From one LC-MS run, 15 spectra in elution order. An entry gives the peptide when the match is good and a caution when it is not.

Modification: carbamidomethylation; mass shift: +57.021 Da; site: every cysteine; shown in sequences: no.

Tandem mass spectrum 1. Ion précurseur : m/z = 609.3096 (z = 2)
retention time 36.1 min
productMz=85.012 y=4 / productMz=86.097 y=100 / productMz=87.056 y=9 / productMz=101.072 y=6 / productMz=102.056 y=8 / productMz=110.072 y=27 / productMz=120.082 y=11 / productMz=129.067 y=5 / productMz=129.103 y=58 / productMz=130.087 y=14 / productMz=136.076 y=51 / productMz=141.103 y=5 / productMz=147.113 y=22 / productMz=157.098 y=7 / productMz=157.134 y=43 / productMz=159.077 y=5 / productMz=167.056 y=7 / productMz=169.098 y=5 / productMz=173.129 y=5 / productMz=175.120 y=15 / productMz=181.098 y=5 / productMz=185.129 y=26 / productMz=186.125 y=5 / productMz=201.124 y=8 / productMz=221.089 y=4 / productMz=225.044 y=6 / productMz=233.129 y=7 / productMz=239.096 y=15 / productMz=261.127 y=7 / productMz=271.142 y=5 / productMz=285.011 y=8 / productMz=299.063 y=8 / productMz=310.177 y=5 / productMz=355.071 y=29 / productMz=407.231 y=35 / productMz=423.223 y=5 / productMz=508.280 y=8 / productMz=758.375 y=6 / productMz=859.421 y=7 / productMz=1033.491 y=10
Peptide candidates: unidentified

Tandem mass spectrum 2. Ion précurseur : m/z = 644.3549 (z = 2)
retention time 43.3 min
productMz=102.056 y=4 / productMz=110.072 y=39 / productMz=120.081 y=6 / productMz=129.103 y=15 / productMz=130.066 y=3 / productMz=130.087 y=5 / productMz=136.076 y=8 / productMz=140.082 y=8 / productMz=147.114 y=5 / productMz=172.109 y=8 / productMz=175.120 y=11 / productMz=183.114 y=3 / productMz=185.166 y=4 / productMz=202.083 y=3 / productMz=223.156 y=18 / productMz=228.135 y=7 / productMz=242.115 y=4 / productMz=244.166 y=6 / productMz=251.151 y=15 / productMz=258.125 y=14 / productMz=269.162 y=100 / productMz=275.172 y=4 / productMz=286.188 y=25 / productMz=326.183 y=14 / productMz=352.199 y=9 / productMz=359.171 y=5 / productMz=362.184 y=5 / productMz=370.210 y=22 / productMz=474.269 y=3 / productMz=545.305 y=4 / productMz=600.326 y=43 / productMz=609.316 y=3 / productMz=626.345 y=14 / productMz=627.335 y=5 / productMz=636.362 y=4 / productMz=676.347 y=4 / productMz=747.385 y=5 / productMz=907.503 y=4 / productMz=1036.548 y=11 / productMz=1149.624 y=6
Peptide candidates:
1. HLENLQITYR selected as M+1, moderate
Marked peaks:
110.072: imm(H)
223.156: a_2
251.151: b_2
1036.548: y_8
175.120: y_1
352.199: a_3
136.076: imm(Y)
1149.624: y_9
362.184: b_3-18
907.503: y_7
102.056: imm(E)

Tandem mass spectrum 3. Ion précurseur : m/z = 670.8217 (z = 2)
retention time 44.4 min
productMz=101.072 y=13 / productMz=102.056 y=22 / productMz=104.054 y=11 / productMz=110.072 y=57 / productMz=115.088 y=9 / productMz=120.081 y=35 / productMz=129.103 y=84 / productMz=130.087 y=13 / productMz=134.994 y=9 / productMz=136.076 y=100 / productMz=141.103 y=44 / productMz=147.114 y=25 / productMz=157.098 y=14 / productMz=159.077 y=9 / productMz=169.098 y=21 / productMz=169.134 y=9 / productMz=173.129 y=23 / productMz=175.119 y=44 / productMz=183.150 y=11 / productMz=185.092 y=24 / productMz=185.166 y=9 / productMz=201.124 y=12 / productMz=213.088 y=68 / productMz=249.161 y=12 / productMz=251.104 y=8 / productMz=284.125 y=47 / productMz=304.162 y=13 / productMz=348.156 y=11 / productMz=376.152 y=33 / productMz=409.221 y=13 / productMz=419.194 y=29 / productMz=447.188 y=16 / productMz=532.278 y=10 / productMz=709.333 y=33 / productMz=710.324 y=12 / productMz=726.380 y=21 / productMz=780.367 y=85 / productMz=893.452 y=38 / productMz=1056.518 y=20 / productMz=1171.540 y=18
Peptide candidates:
1. APDYIAGNEAYR selected as M+1, very strong
Calculated mass: 1338.6204 Da | Bond coverage: 7 of 11
Marked peaks:
136.076: imm(Y)
780.367: y_7
213.088: int(PD)
284.125: b_3
175.119: y_1
141.103: a_2
893.452: y_8
709.333: y_6
376.152: int(PDY)
419.194: a_4
185.092: int(PD-28)
102.056: imm(E)
169.098: b_2
1056.518: y_9
1171.540: y_10
447.188: b_4
409.221: y_3

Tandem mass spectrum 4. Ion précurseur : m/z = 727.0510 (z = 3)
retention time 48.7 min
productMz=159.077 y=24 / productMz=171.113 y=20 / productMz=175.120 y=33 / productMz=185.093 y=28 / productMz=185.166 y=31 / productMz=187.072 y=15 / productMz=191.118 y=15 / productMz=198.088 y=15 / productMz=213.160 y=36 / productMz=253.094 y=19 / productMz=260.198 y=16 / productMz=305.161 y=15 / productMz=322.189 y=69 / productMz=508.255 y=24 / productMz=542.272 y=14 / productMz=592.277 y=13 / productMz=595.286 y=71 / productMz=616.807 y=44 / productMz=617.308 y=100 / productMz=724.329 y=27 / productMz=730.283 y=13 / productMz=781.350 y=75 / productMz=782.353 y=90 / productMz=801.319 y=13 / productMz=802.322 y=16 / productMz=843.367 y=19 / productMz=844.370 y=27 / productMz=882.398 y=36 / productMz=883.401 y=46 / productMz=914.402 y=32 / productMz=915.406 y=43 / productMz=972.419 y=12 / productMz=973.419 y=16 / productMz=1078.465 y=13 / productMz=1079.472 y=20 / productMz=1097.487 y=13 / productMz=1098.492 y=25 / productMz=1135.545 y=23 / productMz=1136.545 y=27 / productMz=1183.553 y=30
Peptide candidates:
1. IVLPSAASQKPPDSPPESTEK selected as M+1, weak
Marked peaks:
213.160: b_2
185.166: a_2
1183.553: y_11
973.419: y_9-17 iso1
592.277: y_11^2
972.419: y_9-17

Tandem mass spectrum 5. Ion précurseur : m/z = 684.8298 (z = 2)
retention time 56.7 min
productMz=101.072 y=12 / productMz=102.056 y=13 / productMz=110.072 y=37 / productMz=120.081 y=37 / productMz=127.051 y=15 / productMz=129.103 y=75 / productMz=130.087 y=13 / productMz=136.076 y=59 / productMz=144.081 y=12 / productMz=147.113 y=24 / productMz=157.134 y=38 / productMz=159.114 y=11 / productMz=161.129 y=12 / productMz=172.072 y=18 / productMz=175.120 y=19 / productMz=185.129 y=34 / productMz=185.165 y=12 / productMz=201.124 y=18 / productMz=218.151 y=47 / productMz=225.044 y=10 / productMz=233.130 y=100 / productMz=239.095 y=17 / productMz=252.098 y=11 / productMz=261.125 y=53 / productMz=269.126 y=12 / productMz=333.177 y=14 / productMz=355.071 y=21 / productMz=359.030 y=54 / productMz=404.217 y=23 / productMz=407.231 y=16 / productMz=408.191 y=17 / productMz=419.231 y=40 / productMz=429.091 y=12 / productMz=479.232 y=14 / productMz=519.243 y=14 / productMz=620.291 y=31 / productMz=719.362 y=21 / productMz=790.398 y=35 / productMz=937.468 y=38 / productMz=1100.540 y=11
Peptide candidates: unknown

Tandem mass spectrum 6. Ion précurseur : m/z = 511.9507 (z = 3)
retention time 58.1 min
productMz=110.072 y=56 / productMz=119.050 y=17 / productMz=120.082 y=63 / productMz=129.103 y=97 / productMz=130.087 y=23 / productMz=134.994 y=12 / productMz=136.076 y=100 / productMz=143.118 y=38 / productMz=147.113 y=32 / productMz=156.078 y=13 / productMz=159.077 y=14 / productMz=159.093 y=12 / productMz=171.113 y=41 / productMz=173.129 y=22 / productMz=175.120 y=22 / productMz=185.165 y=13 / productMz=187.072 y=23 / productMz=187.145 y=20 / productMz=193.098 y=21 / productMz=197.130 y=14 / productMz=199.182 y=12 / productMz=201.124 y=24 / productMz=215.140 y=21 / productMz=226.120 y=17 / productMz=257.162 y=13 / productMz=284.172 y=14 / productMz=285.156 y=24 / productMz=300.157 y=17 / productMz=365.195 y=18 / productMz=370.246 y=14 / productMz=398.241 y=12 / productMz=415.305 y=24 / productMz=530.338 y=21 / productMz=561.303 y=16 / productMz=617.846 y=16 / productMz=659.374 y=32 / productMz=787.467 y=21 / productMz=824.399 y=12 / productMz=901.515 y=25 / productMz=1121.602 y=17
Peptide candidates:
1. LGELGYNKED[Methyl]IIR, weak
2. LGELGYNKEDIIR[Methyl], very weak
3. LGELGYNKE[Methyl]DIIR, very weak
The peaks do not settle the modification site.
Marked peaks for the first candidate:
136.076: imm(Y)
171.113: b_2
143.118: a_2
659.374: y_5
901.515: y_7
175.120: y_1
787.467: y_6
530.338: y_4
1121.602: y_9
300.157: b_3
561.303: y_9^2
617.846: y_10^2

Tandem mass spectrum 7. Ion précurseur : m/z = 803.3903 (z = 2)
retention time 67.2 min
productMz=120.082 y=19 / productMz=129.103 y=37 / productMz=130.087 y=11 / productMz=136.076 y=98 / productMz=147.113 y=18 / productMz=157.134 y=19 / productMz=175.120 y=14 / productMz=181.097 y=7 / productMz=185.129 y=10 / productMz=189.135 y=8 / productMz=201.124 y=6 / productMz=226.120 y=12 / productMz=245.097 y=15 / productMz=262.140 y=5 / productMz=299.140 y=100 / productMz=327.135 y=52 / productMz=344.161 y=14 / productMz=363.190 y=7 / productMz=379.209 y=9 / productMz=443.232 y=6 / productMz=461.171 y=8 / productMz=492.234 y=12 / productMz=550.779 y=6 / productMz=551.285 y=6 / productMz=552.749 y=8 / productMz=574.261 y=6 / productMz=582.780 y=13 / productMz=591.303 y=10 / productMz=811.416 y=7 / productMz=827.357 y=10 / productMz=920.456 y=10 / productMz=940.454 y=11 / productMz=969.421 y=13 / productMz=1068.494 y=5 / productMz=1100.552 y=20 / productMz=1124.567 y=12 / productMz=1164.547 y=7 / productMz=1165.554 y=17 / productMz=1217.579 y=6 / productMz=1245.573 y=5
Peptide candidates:
1. YYIPM[Oxidation]TDIVETDK selected as M+2, very strong
Calculated mass: 1602.7487 Da | Bond coverage: 8 of 12
Marked peaks:
299.140: a_2
136.076: imm(Y)
327.135: b_2
129.103: y_1-18
1100.552: y_10-64
147.113: y_1
1165.554: y_10 iso1
245.097: int(PM[Oxidation])
582.780: y_10^2
492.234: y_4
130.087: y_1-17
920.456: y_8
591.303: y_5
461.171: int(PM[Oxidation]TD)
1164.547: y_10
363.190: y_3
574.261: int(PM[Oxidation]TDI)
551.285: y_10-64^2 iso1
550.779: y_10-64^2
262.140: y_2

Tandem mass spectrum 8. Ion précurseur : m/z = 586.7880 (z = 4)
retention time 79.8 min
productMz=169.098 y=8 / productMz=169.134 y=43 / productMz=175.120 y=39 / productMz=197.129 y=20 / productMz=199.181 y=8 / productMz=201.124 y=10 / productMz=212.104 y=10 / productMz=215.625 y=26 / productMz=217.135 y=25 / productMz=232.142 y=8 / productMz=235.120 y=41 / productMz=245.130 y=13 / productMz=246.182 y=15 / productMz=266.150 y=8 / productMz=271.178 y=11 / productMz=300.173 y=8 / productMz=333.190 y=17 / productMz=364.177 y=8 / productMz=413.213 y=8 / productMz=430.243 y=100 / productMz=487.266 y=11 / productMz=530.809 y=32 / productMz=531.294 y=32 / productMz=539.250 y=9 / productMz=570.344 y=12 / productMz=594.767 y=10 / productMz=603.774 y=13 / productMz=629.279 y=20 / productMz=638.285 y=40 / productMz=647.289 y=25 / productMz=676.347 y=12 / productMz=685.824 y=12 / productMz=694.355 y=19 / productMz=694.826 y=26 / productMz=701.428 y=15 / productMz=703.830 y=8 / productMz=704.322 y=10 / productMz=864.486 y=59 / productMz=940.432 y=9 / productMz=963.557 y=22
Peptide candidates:
1. HPFW[Oxidation]EQVHESLPFYTPTGR, very weak
2. HPFW[Oxidation]EQVHESIPFYTPTGR, very weak
Leucine and isoleucine cannot be told apart here.
Marked peaks for the first candidate:
430.243: y_4
235.120: b_2
638.285: b_10-18^2
175.120: y_1
531.294: y_5
694.826: b_11-18^2
215.625: y_4^2
647.289: b_10^2
217.135: int(PF-28)
694.355: y_6
333.190: y_3
603.774: b_9^2
245.130: int(PF)
676.347: y_6-18
201.124: int(SL)
594.767: b_9-18^2
539.250: b_8^2
940.432: b_7
364.177: b_3-18
232.142: y_2
413.213: y_4-17
703.830: b_11^2
266.150: y_5^2

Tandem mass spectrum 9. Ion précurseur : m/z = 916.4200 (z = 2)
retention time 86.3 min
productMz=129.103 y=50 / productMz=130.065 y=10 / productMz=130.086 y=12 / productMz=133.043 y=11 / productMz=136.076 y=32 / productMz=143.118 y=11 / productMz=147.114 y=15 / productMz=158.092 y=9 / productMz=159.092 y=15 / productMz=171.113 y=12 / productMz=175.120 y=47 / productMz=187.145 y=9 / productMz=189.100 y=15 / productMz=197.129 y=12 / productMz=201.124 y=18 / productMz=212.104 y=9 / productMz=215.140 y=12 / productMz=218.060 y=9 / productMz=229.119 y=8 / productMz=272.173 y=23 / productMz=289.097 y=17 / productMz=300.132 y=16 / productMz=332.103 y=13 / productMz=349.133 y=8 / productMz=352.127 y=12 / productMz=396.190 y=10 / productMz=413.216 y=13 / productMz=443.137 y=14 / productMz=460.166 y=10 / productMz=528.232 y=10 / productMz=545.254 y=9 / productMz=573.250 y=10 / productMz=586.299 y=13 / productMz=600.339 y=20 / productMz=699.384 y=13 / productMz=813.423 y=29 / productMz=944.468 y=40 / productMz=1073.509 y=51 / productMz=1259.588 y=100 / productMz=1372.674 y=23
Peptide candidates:
1. GGGCQIWEMNID[Dehydrated]GSGLR, moderate
2. GGGCQIWEMNIDGS[Dehydrated]GLR, very weak
The peaks do not settle the modification site.
Marked peaks for the first candidate:
1259.588: y_11
1073.509: y_10
175.120: y_1
944.468: y_9
813.423: y_8
1372.674: y_12
289.097: int(CQ)
159.092: imm(W)
443.137: b_5-17
332.103: b_4
699.384: y_7
586.299: y_6
171.113: int(GL)
133.043: imm(C(cam))
143.118: int(GL-28)
573.250: b_6
460.166: b_5
545.254: a_6
158.092: y_1-17
218.060: int(GC)

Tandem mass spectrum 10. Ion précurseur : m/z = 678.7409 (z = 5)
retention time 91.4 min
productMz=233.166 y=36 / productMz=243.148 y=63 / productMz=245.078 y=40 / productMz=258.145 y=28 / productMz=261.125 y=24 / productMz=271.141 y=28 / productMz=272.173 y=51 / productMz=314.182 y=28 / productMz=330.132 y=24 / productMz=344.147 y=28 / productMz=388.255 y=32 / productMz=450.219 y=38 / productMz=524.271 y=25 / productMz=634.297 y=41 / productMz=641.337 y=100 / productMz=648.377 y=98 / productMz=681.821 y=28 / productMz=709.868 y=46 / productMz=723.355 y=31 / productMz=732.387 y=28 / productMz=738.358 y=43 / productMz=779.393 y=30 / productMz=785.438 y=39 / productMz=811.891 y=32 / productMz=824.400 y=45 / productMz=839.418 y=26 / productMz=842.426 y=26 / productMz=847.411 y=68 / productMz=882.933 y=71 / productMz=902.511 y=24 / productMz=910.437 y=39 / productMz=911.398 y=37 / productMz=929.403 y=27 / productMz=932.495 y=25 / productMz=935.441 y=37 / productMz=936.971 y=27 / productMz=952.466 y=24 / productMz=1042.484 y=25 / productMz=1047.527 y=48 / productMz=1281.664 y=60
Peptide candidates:
1. AM[Oxidation]STDEFFDKLEAEVLKHPAVNDHPYLQK selected as M+1, weak
Marked peaks:
641.337: y_11^2
648.377: y_5
1281.664: y_11
709.868: y_12^2
634.297: int(PAVNDH)
785.438: y_6
388.255: y_3
258.145: y_2-17
330.132: int(EAE)

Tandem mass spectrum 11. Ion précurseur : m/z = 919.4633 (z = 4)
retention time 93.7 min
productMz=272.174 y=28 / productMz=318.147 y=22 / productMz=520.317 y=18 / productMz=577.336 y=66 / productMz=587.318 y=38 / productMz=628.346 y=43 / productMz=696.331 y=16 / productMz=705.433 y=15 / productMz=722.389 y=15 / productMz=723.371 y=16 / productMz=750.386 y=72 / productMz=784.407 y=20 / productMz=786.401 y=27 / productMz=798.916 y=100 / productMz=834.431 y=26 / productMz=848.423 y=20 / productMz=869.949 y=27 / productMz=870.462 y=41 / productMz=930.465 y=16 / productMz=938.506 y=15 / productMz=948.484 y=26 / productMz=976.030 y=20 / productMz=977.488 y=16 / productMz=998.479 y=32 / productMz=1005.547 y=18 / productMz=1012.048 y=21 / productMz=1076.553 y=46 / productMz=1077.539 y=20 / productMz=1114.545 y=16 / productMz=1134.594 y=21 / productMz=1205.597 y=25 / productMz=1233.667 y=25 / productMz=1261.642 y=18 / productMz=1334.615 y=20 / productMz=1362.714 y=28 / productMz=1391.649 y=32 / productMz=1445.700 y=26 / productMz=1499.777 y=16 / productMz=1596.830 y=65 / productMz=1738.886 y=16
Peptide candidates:
1. LDTTRYPTQEEGMEALVAAPHEVENWKGPYLK selected as M+2, very strong
Calculated mass: 3671.7930 Da | Bond coverage: 19 of 31
Marked peaks:
798.916: y_13^2
750.386: b_6
577.336: y_5
1596.830: y_13
1076.553: b_9
587.318: b_5
1391.649: b_12
1362.714: y_11
869.949: y_15^2
948.484: b_8
834.431: y_14^2
1205.597: b_10
1233.667: y_10
318.147: int(GPY)
1134.594: y_9
976.030: y_17^2
1334.615: b_11
520.317: y_4
1005.547: y_8
696.331: b_12^2
1499.777: y_12
930.465: b_8-18
1738.886: y_15
705.433: y_6
722.389: a_6

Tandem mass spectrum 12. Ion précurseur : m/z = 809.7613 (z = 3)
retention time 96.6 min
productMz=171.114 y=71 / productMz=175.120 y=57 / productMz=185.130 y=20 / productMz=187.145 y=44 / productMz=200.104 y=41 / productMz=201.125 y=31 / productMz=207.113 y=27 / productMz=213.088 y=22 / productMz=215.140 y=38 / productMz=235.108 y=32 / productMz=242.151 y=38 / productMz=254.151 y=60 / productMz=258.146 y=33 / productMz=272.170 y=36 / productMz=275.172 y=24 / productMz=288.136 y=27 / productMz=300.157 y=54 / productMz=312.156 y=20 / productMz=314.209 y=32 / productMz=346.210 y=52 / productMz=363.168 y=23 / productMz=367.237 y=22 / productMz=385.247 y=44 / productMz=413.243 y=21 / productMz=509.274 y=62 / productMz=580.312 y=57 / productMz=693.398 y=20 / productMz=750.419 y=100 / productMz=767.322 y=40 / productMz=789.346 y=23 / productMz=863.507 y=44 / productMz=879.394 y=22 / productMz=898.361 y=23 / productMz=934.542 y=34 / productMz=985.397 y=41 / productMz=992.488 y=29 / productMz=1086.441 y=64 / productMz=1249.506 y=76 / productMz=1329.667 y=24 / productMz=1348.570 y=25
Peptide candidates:
1. AVELKPDFTEAQYALGIAYAQK selected as M+1, very strong
Calculated mass: 2425.2529 Da | Bond coverage: 12 of 21
Marked peaks:
750.419: y_7
171.114: b_2
509.274: y_4
580.312: y_5
300.157: b_3
346.210: y_3
863.507: y_8
385.247: a_4
242.151: int(ALG)
934.542: y_9
258.146: y_2-17
1329.667: b_12
275.172: y_2
363.168: int(AQY)
413.243: b_4
693.398: y_6

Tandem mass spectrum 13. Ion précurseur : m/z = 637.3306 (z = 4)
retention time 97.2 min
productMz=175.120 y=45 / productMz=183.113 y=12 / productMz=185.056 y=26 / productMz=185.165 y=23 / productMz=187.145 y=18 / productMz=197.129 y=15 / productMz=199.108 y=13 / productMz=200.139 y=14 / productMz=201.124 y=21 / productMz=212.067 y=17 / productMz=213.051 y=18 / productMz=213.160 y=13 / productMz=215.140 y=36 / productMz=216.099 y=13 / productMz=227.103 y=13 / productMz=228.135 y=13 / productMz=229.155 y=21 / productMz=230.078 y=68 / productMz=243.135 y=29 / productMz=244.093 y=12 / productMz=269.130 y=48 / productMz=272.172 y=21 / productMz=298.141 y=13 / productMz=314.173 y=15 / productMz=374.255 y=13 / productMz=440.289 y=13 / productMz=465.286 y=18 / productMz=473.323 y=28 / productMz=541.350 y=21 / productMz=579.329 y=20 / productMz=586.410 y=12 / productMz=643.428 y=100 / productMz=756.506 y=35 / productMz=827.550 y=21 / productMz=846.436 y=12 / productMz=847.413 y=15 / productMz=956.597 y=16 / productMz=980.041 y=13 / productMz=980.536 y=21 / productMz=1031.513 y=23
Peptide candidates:
1. DNINEPFREASWEEAIGLVAKR selected as M+2, strong
Calculated mass: 2543.2769 Da | Bond coverage: 10 of 21
Marked peaks:
643.428: y_6
230.078: b_2
175.120: y_1
756.506: y_7
473.323: y_4
185.165: int(LV-28)
827.550: y_8
980.536: y_17^2 iso1
213.051: b_2-17
212.067: b_2-18
956.597: y_9
314.173: int(EAI)
200.139: int(AK)
199.108: int(EP-28)
980.041: y_17^2
228.135: int(NI)
213.160: int(LV)
374.255: y_3
227.103: int(EP)
216.099: int(NE-28)
586.410: y_5
244.093: int(NE)

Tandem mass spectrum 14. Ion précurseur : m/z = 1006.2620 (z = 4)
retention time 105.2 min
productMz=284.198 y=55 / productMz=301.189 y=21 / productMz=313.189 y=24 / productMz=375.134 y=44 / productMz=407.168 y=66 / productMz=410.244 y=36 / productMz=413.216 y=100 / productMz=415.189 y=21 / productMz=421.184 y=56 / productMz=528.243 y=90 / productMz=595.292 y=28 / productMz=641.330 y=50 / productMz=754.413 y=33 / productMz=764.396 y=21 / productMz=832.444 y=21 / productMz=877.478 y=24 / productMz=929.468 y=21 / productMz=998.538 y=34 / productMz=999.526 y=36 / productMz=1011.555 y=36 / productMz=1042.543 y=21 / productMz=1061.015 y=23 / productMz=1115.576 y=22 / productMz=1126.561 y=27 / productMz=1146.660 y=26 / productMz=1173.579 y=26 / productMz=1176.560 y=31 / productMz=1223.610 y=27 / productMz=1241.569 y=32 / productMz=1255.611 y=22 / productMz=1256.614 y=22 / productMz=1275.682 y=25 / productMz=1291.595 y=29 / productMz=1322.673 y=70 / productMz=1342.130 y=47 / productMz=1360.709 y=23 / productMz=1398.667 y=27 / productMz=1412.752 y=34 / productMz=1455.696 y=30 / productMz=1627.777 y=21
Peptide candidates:
1. VALQNSASVAGLLLTTETMVTEYKEDEDEKIIN[Deamidated]GSIH selected as M+2, very weak
Marked peaks:
413.216: y_4
528.243: y_5
284.198: b_3
641.330: y_6
1342.130: y_23^2
1011.555: y_9
998.538: b_11
754.413: y_7
1176.560: y_20^2
1291.595: y_22^2
1398.667: y_24^2
1126.561: y_10
313.189: int(ALQ)
1256.614: y_11 iso1
1255.611: y_11
1627.777: y_14

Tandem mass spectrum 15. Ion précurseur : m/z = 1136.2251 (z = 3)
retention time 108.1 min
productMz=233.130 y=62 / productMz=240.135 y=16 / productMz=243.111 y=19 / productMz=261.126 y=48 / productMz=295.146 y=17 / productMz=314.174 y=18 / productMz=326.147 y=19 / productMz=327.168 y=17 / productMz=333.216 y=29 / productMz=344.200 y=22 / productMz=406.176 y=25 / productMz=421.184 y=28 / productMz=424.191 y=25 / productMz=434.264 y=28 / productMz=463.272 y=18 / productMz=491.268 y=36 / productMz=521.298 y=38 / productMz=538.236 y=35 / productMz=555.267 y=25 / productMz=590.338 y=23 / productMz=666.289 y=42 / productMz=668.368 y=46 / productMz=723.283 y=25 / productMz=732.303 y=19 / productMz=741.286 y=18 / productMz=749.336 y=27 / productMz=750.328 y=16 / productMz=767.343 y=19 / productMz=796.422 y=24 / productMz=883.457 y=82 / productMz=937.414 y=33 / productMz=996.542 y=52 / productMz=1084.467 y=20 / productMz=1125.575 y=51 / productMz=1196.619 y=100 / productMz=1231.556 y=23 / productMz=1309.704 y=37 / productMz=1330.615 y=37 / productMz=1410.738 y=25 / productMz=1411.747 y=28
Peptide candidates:
1. GSGGFGYDPVFFVPYYNQTLAELSQFSTSVK selected as M+1, strong
Calculated mass: 3404.6241 Da | Bond coverage: 17 of 30
Marked peaks:
1196.619: y_11
883.457: y_8
233.130: int(PY-28)
996.542: y_9
1125.575: y_10
261.126: int(PY)
668.368: y_6
666.289: int(PYYNQ)
521.298: y_5
1330.615: b_13
1309.704: y_12
491.268: int(PVFF)
538.236: int(PYYN)
937.414: b_10
333.216: y_3
434.264: y_4
1411.747: y_13 iso1
723.283: b_8-18
406.176: b_5
1410.738: y_13
424.191: int(PYY)
796.422: y_7
590.338: int(PVFFV)
1231.556: b_12
344.200: int(PVF)
1084.467: b_11
243.111: int(NQ)
767.343: int(PYYNQT)
741.286: b_8
314.174: int(LAE)
295.146: int(FF)

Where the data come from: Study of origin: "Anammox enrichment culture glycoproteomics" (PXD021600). Species listed for the study: Candidatus Kuenenia stuttgartensis and Candidatus Brocadia sapporoensis. Sample conditions: material: enrichment culture biomass. Enzyme used for proteolysis: trypsin. Acquisition: HCD on Q Exactive.